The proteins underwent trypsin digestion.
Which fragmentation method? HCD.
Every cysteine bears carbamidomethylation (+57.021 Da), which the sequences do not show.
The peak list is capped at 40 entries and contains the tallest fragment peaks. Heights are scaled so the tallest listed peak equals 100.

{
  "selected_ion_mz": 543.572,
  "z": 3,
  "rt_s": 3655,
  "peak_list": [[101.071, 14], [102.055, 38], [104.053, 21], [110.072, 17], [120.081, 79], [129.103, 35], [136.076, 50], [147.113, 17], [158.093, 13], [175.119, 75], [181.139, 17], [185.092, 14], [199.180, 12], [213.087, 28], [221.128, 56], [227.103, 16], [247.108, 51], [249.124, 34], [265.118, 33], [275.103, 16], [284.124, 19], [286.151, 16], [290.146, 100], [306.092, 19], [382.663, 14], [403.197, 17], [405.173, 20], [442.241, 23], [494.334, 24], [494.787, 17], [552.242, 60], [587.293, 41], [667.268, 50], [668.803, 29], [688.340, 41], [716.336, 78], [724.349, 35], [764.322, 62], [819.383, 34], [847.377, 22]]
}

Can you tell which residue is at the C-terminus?
The residue is arginine (R).

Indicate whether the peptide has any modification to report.
None to report.

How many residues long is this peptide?
Its length is 13 residues.

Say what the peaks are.
| m/z | ion |
|---|---|
| 102.055 | a1 |
| 104.053 | Imm-M |
| 120.081 | Imm-F |
| 136.076 | Imm-Y |
| 158.093 | y1-NH3 |
| 175.119 | y1 |
| 185.092 | internal PD-CO |
| 213.087 | internal PD |
| 265.118 | a2 |
| 275.103 | b2-H2O |
| 286.151 | internal RE |
| 290.146 | y2 |
| 382.663 | y6(2+) |
| 405.173 | y3 |
| 442.241 | internal GVRE |
| 552.242 | y4 |
| 587.293 | b5-H2O |
| 667.268 | y5 |
| 668.803 | y11(2+) |
| 716.336 | b6-H2O |
| 764.322 | y6 |
| 847.377 | b7-H2O |

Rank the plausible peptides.
EYGVREMPDFDDR (99%)

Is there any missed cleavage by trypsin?
Yes: after R5 (1 in all).

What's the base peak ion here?
m/z 290.146 is identified as y2, representing the last 2 residues (DR), charge 1+.